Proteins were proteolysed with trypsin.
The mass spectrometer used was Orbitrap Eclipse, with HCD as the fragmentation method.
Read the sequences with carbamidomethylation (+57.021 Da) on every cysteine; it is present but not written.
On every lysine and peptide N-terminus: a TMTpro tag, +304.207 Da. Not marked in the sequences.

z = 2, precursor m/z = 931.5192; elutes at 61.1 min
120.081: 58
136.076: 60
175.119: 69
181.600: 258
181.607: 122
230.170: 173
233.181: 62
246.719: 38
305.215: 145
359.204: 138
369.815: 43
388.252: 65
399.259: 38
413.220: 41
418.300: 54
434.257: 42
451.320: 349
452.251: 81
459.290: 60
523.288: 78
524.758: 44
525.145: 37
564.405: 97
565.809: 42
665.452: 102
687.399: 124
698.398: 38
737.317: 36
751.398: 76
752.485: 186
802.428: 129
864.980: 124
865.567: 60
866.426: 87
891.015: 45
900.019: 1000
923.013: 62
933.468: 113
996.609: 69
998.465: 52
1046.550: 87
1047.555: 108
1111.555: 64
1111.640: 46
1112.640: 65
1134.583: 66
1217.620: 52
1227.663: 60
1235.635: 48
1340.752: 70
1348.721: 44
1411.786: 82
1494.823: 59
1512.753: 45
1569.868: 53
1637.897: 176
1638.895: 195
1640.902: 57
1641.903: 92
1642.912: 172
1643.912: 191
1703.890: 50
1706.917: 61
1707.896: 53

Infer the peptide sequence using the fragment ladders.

Charge 2+ and m/z 931.5192 put the neutral mass of the precursor at 1861.024 Da.

Here is the y series, read from the C-terminus and starting from water plus a proton (19.018):
y1 451.320: +432.302 = K(+304.21)
y2 564.405: +113.085 = L/I
y3 665.452: +101.047 = T
y4 752.485: +87.033 = S
y5 865.567: +113.082 = L/I
y6 996.609: +131.042 = M
y7 1111.640: +115.031 = D
Final y -> MH+: 750.39 = a stretch of undetermined residues

Starting from a proton (1.007), the b series reads from the N-terminus:
b1 452.251: +451.244 = M(+15.99) with the terminal +304.21
b2 523.288: +71.037 = A
b4 751.398: +228.110 = a gap that may be D + L/I, or E + V, or M + P (this step gives no order)
b5 866.426: +115.028 = D

Putting the steps together: M(ox)A<gap 228.110>DMLSTLK. This is not a full sequence. L = Leu or Ile.

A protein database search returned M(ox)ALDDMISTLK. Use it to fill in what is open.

228.110 Da is LD, whose residues add up to 228.111.
Total: 1861.019 Da calculated, 1861.024 Da from the precursor.

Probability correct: 0.99
Interpreted peaks:
305.215 → intact tag
451.320 → y1+
452.251 → b1+
459.290 → b2-CH4SO+
523.288 → b2+
564.405 → y2+
665.452 → y3+
687.399 → b4-CH4SO+
751.398 → b4+
752.485 → y4+
802.428 → b5-CH4SO+
865.567 → y5+
866.426 → b5+
923.013 → p-NH3++
933.468 → b6-CH4SO+
996.609 → y6+
1046.550 → b7-CH4SO+
1047.555 → b7-CH4SO+ isotope
1111.640 → y7+